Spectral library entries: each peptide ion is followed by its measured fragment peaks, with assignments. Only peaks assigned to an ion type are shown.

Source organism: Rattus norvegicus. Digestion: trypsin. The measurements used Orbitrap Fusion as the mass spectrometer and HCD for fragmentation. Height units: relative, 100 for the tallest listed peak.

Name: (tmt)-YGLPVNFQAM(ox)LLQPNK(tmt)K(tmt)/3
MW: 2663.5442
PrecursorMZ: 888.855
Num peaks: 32
120.081 32 imm F
136.075 5 imm Y
169.133 19 internal PV-CO
197.128 7 internal PV
230.170 100 cleaved tag
234.124 8 internal NF-CO
262.119 5 internal NF
268.165 5 internal GLP
276.134 7 internal FQ
311.171 20 internal PVN
365.239 15 a1
376.276 21 y1
390.177 5 internal NFQ
393.234 20 b1
450.255 58 b2
458.240 9 internal PVNF
472.818 16 y4²⁺
528.334 4 y5-NH3²⁺
535.344 38 a3
563.339 100 b3
660.390 5 b4
731.464 10 a5
733.535 8 y2
759.461 27 b5
845.508 5 a6
847.575 6 y3
873.503 48 b6
944.629 44 y4
992.576 8 a7
1020.572 11 b7
1055.665 10 y5-NH3
1148.631 9 b8
Est. probability: 99%

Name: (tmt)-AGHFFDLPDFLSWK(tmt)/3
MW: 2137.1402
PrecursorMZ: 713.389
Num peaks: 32
120.081 62 imm F
159.092 4 imm W
185.092 6 internal PD-CO
201.123 3 internal LS
213.087 31 internal PD
230.170 34 cleaved tag
248.147 22 b3²⁺
263.102 3 internal FD
301.207 6 b1
321.682 24 b4²⁺
358.229 14 b2
360.156 12 internal PDF
376.276 41 y1
395.217 6 b5²⁺
410.171 8 internal FFD
452.730 100 b6²⁺
467.293 17 a3
495.288 61 b3
552.799 3 y7-NH3²⁺
562.356 31 y2
614.362 6 a4
615.314 5 b9²⁺
642.356 15 b4
649.388 49 y3
762.472 11 y4
789.428 3 b5
904.452 41 b6
909.539 7 y5
989.542 4 a7
1017.537 8 b7
1024.567 4 y6
1121.623 7 y7
Est. probability: 99%

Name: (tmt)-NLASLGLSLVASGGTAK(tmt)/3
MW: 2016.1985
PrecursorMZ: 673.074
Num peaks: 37
173.128 9 internal SL-CO
183.113 10 internal SL-H2O
201.123 8 internal SL
230.170 50 cleaved tag
240.134 25 internal SLG-H2O
258.145 8 internal SLG
294.190 5 y4-H2O²⁺
344.213 7 b1
376.276 54 y1
429.303 5 a2
447.313 30 y2
457.297 16 b2
507.806 12 y9-H2O²⁺
528.335 30 b3
530.350 7 y3-H2O
548.362 16 y3
587.372 8 y4-H2O
597.357 23 b4-H2O
605.383 29 y4
615.367 54 b4
644.394 8 y5-H2O
662.404 43 y5
700.456 5 a5
710.442 9 b5-H2O
728.451 44 b5
731.426 8 y6-H2O
749.436 43 y6
767.463 5 b6-H2O
785.472 100 b6
802.462 9 y7-H2O
820.473 38 y7
898.556 24 b7
919.542 10 y8
967.578 76 b8-H2O
985.589 35 b8
1080.663 13 b9-H2O
1098.670 8 b9
Est. probability: 99%

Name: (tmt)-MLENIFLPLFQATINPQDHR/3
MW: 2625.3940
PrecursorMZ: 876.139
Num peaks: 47
120.081 51 imm F
158.092 3 y1-NH3
175.119 20 y1
183.149 32 internal LP-CO
211.144 21 internal LP
230.170 11 cleaved tag
233.165 3 internal IF-CO
253.093 2 internal DH
261.160 2 internal IF
276.135 8 internal FQ
294.168 6 y2-H2O
295.152 5 y2-NH3
312.178 80 y2
333.216 4 a1
341.146 5 internal PQD
358.213 7 internal FLP
361.212 14 b1
410.179 3 y3-NH3
427.205 2 y3
446.301 3 a2
474.296 14 b2
478.205 3 internal PQDH
486.272 4 internal PLFQ
575.344 3 a3
603.339 27 b3
635.290 6 y5-NH3
652.317 18 y5
689.387 9 a4
717.381 100 b4
749.334 5 y6-NH3
766.360 11 y6
802.470 21 a5
830.465 68 b5
879.444 7 y7
949.538 8 a6
977.534 47 b6
980.491 10 y8
1051.528 13 y9
1062.623 3 a7
1063.626 3 a7 isotope
1090.618 20 b7
1162.565 4 y10-NH3
1179.586 5 y10
1326.654 4 y11
1327.658 5 y11 isotope
1536.791 3 y13
1537.793 5 y13 isotope
Est. probability: 99%